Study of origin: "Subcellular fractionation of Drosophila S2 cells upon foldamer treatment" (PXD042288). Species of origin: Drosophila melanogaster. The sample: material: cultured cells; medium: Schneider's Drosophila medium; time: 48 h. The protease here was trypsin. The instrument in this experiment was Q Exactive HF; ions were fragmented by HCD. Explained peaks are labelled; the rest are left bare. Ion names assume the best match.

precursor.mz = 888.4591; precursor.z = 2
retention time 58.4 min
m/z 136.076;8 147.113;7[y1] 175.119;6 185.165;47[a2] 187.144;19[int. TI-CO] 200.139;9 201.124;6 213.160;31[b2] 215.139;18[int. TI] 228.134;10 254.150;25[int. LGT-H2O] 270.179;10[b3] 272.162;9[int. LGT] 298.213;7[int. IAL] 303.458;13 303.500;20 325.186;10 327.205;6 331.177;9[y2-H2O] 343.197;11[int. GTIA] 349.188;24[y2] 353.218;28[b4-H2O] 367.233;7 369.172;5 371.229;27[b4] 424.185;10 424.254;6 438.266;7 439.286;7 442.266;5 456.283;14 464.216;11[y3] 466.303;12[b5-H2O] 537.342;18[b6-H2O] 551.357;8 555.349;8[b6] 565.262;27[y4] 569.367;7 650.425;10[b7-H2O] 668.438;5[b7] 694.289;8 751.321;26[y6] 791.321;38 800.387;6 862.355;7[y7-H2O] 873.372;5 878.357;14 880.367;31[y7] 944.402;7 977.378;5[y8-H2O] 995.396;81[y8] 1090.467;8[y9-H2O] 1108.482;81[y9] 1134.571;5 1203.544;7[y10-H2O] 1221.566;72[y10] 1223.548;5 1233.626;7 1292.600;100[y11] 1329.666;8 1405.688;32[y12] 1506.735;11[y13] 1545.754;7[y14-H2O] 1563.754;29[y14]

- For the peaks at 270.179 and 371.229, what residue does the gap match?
  The gap is 101.050, which matches threonine (T), residue mass 101.048.

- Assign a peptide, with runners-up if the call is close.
  VLGTIALIDEGETDW(+15.99)K [90%]

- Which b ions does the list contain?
  b2, b3, b4, b6 and b7.